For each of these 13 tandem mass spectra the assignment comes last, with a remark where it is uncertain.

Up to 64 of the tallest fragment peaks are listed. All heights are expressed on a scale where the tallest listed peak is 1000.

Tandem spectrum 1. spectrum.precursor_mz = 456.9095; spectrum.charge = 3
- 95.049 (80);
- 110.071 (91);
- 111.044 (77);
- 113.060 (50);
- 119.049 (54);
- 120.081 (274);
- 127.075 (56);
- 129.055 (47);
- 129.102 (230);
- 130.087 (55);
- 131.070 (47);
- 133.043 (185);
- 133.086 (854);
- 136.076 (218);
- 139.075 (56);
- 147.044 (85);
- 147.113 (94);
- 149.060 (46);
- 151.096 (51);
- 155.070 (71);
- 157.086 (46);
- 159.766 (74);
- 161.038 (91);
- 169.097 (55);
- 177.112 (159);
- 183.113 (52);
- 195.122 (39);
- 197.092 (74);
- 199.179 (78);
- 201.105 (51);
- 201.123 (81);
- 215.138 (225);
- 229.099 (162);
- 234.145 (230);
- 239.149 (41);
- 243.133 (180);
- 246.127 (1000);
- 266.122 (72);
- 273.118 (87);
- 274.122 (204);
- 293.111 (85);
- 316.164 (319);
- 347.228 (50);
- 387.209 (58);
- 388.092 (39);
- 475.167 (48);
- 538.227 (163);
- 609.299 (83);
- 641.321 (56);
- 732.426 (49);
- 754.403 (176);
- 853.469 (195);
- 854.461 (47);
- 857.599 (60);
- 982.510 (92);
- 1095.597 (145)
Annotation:
* 246.127 = a2
* 234.145 = y2
* 129.102 = y1-H2O
* 274.122 = b2
* 133.043 = a1
* 538.227 = b4
* 1095.597 = y10
* 147.113 = y1
* 982.510 = y9
* 273.118 = internal-SNA
* 201.123 = y4-NH3 2+
* 387.209 = b3
* 130.087 = y1-NH3
* 347.228 = y3
* 732.426 = y7
Sequence: C[+57.0215]IIEVLSNALSK plus a sodium ion in place of a proton (+21.982 Da), site not determined (fairly confident, 90%)

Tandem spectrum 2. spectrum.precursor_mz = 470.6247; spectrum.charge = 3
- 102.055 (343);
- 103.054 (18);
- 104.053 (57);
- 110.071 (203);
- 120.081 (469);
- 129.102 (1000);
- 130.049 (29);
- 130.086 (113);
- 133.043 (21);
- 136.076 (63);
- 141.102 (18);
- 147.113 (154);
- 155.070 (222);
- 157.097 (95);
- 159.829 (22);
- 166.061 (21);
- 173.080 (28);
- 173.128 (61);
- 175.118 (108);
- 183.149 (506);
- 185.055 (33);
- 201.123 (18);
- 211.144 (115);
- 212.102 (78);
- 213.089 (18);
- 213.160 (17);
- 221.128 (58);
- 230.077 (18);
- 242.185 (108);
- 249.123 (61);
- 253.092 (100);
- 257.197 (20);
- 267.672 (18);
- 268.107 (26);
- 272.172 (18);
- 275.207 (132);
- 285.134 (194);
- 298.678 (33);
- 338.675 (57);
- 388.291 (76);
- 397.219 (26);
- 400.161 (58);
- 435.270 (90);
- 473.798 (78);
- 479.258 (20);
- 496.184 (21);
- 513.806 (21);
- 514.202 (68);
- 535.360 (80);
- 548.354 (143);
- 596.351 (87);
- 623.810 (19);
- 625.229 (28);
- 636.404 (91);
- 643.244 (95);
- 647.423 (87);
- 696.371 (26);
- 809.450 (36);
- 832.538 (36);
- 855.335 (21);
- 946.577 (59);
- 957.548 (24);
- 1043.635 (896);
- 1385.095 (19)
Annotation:
* 129.102 = a2
* 1043.635 = y8
* 183.149 = internal-PI-CO
* 120.081 = Imm-F
* 548.354 = y4
* 211.144 = internal-PI
* 175.118 = y1
* 157.097 = b2
* 435.270 = y3
* 647.423 = y5
* 473.798 = y7 2+
* 212.102 = internal-PN
* 946.577 = y7
* 832.538 = y6
* 397.219 = internal-PNK[+57.0215]
* 513.806 = y8-NH3 2+
* 213.160 = internal-VI
Sequence: GVPIPNK[+57.0215]VIFIR (fairly confident, 90%)
Residues whose order the peaks leave open: G1-V2, P3-I4, F10-I11

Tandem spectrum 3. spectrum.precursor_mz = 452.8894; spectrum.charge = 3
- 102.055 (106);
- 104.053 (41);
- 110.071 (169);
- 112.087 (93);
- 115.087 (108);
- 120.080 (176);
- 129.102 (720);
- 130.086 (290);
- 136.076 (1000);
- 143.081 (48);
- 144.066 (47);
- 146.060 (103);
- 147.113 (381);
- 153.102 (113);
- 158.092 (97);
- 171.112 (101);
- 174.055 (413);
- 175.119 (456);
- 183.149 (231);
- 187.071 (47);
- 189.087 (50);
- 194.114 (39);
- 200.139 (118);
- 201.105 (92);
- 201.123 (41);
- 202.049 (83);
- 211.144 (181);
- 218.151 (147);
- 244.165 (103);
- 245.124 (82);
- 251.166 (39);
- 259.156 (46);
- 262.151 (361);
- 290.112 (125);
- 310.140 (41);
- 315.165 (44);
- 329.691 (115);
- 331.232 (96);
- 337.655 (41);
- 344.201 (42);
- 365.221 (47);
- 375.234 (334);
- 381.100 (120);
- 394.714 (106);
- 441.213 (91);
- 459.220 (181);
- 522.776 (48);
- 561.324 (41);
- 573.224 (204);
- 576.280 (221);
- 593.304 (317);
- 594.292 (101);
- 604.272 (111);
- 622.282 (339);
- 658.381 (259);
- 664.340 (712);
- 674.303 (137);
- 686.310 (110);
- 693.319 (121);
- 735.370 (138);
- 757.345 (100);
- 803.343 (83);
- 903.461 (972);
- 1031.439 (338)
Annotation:
* 136.076 = Imm-Y
* 664.340 = y5
* 175.119 = y1
* 262.151 = y2
* 622.282 = b6
* 375.234 = y3
* 593.304 = y4
* 576.280 = y4-NH3
* 459.220 = b5
* 735.370 = y6
* 693.319 = b7
* 200.139 = b2
* 604.272 = b6-H2O
* 158.092 = y1-NH3
* 112.087 = Imm-R-NH3
* 441.213 = b5-H2O
* 245.124 = y2-NH3
* 315.165 = b3
Sequence: KADGSYAAW[+31.9898]LSR (fairly confident, 90%)
Residues whose order the peaks leave open: K1-A2, G4-S5

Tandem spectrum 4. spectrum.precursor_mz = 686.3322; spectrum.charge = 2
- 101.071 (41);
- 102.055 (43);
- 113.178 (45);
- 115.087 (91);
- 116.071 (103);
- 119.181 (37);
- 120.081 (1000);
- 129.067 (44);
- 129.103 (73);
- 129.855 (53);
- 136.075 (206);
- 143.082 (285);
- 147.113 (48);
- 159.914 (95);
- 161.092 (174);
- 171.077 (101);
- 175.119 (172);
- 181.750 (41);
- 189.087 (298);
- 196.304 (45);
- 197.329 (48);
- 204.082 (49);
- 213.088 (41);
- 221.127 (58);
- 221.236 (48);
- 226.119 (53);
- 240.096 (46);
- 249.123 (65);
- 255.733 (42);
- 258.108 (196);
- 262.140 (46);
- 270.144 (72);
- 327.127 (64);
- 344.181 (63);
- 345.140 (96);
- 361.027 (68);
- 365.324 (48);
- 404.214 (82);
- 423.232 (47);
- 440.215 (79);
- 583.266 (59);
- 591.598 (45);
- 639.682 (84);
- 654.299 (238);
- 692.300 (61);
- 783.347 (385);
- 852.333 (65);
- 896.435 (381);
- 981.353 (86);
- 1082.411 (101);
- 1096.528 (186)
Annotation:
* 120.081 = Imm-F
* 783.347 = y6
* 896.435 = y7
* 189.087 = b2
* 654.299 = y5
* 258.108 = b3-H2O
* 1096.528 = y9
* 161.092 = a2
* 175.119 = y1
* 171.077 = b2-H2O
* 345.140 = b4-H2O
* 249.123 = internal-TF
* 583.266 = y4
* 221.127 = internal-TF-CO
* 423.232 = y3
* 102.055 = Imm-E
Sequence: STSSLLEAC[+57.0215]TFR (confident, 99%)
Residues whose order the peaks leave open: S1-T2, S4-L5, T10-F11

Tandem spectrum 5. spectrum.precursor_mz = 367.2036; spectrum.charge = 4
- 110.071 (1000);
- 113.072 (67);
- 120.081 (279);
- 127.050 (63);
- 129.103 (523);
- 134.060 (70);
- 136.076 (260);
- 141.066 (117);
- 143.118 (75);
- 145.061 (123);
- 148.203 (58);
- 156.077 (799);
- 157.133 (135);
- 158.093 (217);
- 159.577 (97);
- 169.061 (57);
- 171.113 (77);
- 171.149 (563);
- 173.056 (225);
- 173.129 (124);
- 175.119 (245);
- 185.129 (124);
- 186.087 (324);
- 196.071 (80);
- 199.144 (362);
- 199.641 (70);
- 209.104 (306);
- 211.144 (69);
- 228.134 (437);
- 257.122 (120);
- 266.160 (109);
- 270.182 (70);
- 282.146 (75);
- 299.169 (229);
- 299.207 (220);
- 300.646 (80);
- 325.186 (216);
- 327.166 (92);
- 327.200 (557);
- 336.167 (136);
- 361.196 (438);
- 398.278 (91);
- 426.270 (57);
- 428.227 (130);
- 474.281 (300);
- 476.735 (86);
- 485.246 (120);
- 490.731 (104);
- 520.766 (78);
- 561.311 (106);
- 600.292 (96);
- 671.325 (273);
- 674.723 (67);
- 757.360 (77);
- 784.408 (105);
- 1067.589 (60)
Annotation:
* 110.071 = Imm-H
* 156.077 = y1
* 171.149 = a2
* 327.200 = b4
* 228.134 = internal-VAG
* 199.144 = b2
* 186.087 = internal-AN
* 671.325 = y5
* 136.076 = Imm-Y
* 299.169 = internal-NAL
* 299.207 = a4
* 158.093 = internal-AN-CO
* 336.167 = y5 2+
* 157.133 = internal-AL-CO
* 428.227 = y7 2+
* 185.129 = internal-AL
* 485.246 = y8 2+
* 257.122 = internal-ANA
* 784.408 = y6
* 600.292 = y4
* 398.278 = a5
* 476.735 = y8-NH3 2+
* 300.646 = y4 2+
* 520.766 = y9 2+
* 171.113 = internal-VA
* 143.118 = internal-VA-CO
* 270.182 = b3
* 426.270 = b5
Sequence: VVAGVANALAH[+15.9949]KYH (leaning, 70%)

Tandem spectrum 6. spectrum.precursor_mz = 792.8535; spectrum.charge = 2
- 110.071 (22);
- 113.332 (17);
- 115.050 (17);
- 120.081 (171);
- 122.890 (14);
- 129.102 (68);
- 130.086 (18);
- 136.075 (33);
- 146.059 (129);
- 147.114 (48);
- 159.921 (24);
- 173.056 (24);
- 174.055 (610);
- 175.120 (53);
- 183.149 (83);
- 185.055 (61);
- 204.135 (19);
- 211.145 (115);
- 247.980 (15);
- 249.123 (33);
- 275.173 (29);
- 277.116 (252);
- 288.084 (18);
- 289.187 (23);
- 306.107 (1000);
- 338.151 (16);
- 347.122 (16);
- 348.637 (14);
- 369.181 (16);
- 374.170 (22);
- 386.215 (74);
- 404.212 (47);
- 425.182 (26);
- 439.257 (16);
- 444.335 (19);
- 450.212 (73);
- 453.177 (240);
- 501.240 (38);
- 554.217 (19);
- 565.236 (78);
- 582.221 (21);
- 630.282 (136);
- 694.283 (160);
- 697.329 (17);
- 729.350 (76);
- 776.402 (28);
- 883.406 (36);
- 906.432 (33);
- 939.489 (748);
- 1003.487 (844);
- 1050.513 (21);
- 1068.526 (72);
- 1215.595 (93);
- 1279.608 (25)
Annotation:
* 306.107 = b2
* 1003.487 = y8
* 939.489 = y8-CH4SO
* 277.116 = internal-FE
* 453.177 = b3
* 120.081 = Imm-F
* 694.283 = y5
* 630.282 = y5-CH4SO
* 211.145 = internal-PL
* 1215.595 = y10-CH4SO
* 183.149 = internal-PL-CO
* 565.236 = y4
* 729.350 = y6-CH4SO
* 386.215 = y3-CH4SO
* 450.212 = y3
* 1068.526 = y9-CH4SO
* 175.120 = y1
* 501.240 = y4-CH4SO
* 906.432 = y7
* 249.123 = internal-FE-CO
* 425.182 = a3
* 1279.608 = y10
* 374.170 = internal-FEP
* 582.221 = b4
* 439.257 = internal-EPLV
Sequence: SW[+31.9898]FEPLVEDM[+15.9949]QR (fairly confident, 90%)
Residues whose order the peaks leave open: S1-W2, L6-V7, M10-Q11

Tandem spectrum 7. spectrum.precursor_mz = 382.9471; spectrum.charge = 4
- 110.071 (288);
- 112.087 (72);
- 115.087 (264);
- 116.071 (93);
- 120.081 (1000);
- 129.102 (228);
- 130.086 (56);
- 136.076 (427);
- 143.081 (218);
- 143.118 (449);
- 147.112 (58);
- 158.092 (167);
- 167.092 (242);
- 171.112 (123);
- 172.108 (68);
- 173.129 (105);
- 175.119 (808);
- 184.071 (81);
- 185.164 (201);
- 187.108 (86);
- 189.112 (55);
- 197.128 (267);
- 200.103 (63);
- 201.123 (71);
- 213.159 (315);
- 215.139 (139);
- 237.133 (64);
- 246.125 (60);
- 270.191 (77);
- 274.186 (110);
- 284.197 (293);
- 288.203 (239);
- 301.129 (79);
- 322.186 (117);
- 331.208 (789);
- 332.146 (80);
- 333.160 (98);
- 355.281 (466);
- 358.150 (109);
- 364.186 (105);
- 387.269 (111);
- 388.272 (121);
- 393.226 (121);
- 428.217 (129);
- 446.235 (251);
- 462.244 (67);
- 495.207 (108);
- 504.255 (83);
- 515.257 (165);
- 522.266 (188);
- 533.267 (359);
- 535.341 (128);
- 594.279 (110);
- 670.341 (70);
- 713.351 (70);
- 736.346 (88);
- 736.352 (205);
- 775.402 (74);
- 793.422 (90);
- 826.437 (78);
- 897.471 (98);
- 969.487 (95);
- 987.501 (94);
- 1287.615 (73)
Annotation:
* 120.081 = Imm-F
* 175.119 = y1
* 331.208 = y3
* 143.118 = internal-AV-CO
* 136.076 = Imm-Y
* 533.267 = y5
* 110.071 = Imm-H
* 115.087 = a2
* 446.235 = y4
* 143.081 = b2
* 736.352 = b6
* 158.092 = y1-NH3
* 515.257 = y5-H2O
* 171.112 = internal-AV
* 594.279 = internal-VYHH[+57.0215]
* 274.186 = y2
* 495.207 = internal-YHH[+57.0215]
* 173.129 = internal-IS-CO
* 969.487 = y8-H2O
* 987.501 = y8
* 793.422 = y7
* 332.146 = internal-HH[+57.0215]
* 301.129 = internal-YH
* 775.402 = y7-H2O
* 1287.615 = y10
* 112.087 = Imm-R-NH3
* 201.123 = internal-IS
* 246.125 = b6 3+
Sequence: AAVYHH[+57.0215]FISDGVR (tentative, 45%); or [+57.0215]-AAVYHHFISDGVR (doubtful, 25%); or AAVYH[+57.0215]HFISDGVR (doubtful, 5%)
The peaks do not settle the modification site.

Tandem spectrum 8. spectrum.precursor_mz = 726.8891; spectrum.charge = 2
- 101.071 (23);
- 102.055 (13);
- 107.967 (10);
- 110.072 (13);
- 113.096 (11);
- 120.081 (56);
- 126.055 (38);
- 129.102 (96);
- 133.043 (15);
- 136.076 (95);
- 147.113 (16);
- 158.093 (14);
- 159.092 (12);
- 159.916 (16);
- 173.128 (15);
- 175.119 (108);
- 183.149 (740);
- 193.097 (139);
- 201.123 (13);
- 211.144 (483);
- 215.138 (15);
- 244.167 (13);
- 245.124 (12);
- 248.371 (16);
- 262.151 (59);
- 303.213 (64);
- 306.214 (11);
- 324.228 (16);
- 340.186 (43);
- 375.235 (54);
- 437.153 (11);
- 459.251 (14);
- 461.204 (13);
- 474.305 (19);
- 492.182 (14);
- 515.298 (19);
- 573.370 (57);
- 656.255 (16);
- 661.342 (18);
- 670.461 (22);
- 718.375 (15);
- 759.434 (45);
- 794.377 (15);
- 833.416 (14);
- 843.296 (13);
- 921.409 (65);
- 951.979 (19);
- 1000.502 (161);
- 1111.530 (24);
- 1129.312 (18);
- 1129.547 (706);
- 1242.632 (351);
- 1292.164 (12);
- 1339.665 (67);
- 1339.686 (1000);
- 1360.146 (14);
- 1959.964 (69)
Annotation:
* 1339.686 = y13
* 183.149 = a2
* 1129.547 = y11
* 211.144 = b2
* 1242.632 = y12
* 1000.502 = y10
* 175.119 = y1
* 262.151 = y2
* 573.370 = y5
* 375.235 = y3
* 759.434 = y7
* 340.186 = internal-PIE
* 1111.530 = y11-H2O
* 474.305 = y4
* 661.342 = y13-H2O 2+
* 324.228 = b3
* 718.375 = parent-NH3 2+
* 173.128 = internal-LS-CO
* 158.093 = y1-NH3
* 102.055 = Imm-E
* 201.123 = internal-LS
* 245.124 = y2-NH3
* 306.214 = b3-H2O
Sequence: IPIED[-18.0106]GSGEVVLSR (leaning, 70%); or IPIEDGS[-18.0106]GEVVLSR (doubtful, 20%)
The peaks do not settle the modification site.

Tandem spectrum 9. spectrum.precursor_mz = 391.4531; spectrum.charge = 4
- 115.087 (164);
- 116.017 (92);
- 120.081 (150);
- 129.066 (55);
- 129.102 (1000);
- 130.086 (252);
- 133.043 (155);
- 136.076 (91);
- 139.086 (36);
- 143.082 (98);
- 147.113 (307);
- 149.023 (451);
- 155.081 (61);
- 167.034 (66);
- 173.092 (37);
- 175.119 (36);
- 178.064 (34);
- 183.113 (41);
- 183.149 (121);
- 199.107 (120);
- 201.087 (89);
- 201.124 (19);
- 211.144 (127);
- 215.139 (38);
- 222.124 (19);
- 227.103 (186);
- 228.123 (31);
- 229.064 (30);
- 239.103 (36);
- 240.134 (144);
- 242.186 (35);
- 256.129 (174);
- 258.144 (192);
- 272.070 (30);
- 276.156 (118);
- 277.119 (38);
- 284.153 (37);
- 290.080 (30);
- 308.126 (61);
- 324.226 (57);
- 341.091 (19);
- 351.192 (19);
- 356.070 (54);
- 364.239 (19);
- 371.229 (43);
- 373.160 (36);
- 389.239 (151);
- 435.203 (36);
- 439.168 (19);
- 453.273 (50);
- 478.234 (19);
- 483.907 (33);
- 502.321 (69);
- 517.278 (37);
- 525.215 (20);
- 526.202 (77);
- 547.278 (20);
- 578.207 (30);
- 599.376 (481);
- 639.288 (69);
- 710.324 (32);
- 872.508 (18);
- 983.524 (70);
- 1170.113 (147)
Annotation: -
Sequence: unknown

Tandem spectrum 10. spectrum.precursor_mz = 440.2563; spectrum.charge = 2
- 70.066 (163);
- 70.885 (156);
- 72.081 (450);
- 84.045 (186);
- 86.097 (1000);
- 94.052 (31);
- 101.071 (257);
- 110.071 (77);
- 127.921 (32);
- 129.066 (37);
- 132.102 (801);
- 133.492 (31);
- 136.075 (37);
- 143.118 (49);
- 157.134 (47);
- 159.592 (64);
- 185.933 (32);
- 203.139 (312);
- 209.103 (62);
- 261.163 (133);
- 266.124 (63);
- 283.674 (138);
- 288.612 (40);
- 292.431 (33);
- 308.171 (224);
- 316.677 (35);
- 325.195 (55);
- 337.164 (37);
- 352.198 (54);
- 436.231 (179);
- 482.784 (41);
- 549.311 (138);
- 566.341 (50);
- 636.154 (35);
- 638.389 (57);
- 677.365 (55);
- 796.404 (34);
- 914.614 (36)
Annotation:
* 86.097 = Imm-L/I
* 132.102 = y1
* 72.081 = Imm-V
* 203.139 = y2
* 101.071 = Imm-Q
* 308.171 = b3
* 84.045 = Imm-Q-NH3
* 436.231 = b4
* 549.311 = b5
* 110.071 = Imm-H
* 266.124 = internal-HQ
* 209.103 = internal-AH
* 677.365 = b6
* 143.118 = a2
* 337.164 = internal-AHQ
Sequence: VAHQLQAL (confident, 98%)
Residues whose order the peaks leave open: V1-H3

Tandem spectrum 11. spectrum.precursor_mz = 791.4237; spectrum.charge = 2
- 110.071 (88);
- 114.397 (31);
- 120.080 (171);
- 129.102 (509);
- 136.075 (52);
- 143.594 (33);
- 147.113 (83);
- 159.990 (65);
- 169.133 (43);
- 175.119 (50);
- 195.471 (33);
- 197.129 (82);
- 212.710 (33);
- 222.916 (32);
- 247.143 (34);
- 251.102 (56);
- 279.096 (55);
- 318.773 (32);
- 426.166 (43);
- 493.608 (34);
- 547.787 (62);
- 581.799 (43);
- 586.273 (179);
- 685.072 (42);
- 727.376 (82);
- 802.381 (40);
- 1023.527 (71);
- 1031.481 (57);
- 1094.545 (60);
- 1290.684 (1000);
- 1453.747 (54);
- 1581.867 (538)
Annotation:
* 1290.684 = y11
* 129.102 = y1-H2O
* 120.080 = Imm-F
* 110.071 = Imm-H
* 147.113 = y1
* 727.376 = y12 2+
* 197.129 = internal-PV
* 1023.527 = y8
* 547.787 = y9 2+
* 1094.545 = y9
* 251.102 = internal-ID[+21.9819]
* 1453.747 = y12
* 136.075 = Imm-Y
* 169.133 = internal-PV-CO
Sequence: KYPVAHFIDQTLK with a sodium ion in place of a proton (+21.982 Da); the site is not settled (tentative, 40%)

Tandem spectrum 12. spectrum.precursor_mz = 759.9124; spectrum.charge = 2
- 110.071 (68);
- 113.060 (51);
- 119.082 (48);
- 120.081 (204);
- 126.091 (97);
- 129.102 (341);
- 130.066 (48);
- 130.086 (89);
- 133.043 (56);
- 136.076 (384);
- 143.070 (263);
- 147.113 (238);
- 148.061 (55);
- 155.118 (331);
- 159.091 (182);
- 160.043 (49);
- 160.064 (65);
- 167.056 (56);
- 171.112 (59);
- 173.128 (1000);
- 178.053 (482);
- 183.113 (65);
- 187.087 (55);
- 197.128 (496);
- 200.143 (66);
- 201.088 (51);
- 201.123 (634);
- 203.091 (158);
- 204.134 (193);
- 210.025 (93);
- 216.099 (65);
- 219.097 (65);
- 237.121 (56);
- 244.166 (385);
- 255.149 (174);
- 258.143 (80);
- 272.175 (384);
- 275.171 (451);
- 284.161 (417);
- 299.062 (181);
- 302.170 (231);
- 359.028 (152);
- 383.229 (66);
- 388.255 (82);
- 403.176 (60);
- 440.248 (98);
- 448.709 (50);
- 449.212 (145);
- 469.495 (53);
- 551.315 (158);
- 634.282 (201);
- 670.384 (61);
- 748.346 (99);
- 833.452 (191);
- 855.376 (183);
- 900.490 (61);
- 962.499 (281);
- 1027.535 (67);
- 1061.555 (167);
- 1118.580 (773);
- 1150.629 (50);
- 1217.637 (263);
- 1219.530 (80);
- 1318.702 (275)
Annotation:
* 173.128 = a2
* 1118.580 = y10
* 201.123 = b2
* 197.128 = internal-PV
* 284.161 = b3-H2O
* 136.076 = Imm-Y
* 962.499 = y8
* 1318.702 = y12
* 1217.637 = y11
* 302.170 = b3
* 833.452 = y7
* 1061.555 = y9
* 449.212 = internal-EYR
* 440.248 = b5-H2O
* 258.143 = internal-TVG
* 383.229 = b4-H2O
* 219.097 = y2
* 183.113 = b2-H2O
* 670.384 = y6
* 171.112 = internal-VA
* 148.061 = y1
* 201.088 = y2-H2O
Sequence: TVTVGVEYRPVVAE (confident, 99%)
Residues whose order the peaks leave open: T1-V2, R9-V12

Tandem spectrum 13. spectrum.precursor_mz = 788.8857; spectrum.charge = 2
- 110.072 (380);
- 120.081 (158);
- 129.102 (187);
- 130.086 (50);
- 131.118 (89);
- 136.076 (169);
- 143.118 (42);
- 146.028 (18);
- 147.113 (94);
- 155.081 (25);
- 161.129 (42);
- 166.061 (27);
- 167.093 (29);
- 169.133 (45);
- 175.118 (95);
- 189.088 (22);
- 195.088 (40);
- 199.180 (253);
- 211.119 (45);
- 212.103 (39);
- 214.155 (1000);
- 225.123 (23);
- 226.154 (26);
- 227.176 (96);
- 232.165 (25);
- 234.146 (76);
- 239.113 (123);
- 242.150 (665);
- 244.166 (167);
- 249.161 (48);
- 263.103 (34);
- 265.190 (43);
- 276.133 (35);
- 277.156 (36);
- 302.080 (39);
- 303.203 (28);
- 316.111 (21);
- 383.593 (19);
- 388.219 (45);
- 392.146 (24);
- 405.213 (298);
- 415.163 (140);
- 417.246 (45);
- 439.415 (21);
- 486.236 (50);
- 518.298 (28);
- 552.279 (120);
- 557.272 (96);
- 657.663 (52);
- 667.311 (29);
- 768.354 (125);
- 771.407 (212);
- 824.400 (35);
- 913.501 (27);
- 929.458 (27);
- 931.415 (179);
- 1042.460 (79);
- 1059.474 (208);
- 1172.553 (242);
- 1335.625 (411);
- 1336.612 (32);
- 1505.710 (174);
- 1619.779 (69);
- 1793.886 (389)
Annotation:
* 214.155 = a2
* 242.150 = b2
* 1335.625 = y10
* 405.213 = b3
* 1172.553 = y9
* 1059.474 = y8
* 931.415 = y7
* 136.076 = Imm-Y
* 120.081 = Imm-F
* 768.354 = y6
* 552.279 = y4
* 175.118 = y1
* 249.161 = internal-LY-CO
* 277.156 = internal-LY
* 667.311 = y5
* 518.298 = b4
Sequence: [+57.0215]-ALYLQYTDETFR (tentative, 60%)

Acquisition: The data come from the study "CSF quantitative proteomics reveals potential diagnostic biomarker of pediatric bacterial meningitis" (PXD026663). Sample origin: Homo sapiens. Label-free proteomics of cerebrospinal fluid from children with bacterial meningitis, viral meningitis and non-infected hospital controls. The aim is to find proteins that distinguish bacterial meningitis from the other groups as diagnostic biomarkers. CSF 50 ul, RapigestSF denaturation, DTT reduction, IAM alkylation, overnight trypsin digestion, desalting; nanoLC (EASY-nLC 1000) Q Exactive Plus, 120 min gradient, DDA HCD. Enzyme used for proteolysis: trypsin. Peaks come from MaxQuant's processed lists, in which most multiply charged fragments are given as 1+.